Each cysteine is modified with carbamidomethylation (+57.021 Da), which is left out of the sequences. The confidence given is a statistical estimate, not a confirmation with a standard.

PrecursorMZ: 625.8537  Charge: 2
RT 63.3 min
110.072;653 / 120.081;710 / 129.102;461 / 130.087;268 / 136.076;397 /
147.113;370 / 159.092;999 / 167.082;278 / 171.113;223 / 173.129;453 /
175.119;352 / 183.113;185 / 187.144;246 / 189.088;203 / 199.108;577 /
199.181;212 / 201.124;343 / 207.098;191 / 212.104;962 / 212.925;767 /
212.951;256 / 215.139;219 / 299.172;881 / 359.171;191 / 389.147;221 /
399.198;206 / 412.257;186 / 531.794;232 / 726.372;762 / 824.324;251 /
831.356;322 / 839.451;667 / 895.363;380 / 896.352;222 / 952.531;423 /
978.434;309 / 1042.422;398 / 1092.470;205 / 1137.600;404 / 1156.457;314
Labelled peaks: [(147.113, "y1"), (726.372, "y6"), (839.451, "y7"), (952.531, "y8"), (171.113, "b2"), (299.172, "b3"), (412.257, "b4"), (129.102, "y1-H2O"), (130.087, "y1-NH3"), (531.794, "y9-H2O(2+)"), (136.076, "Y immonium")]
Top candidate: IGQLISSYLEK, 99%
Mods: none; Chemical formula: C57H95N13O18; Intensity explained: 31%; From protein: Thymidylate kinase (dtymk, Q3B752); Position in protein: 49-59; Measured neutral mass: 1249.693 Da; Order not fixed by the main ion series: I1-G2, S6-E10

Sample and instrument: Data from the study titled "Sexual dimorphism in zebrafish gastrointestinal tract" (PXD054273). Organism of origin: Danio rerio. The digestion used trypsin. Instrument used: Q Exactive HF. Fragmentation used: HCD.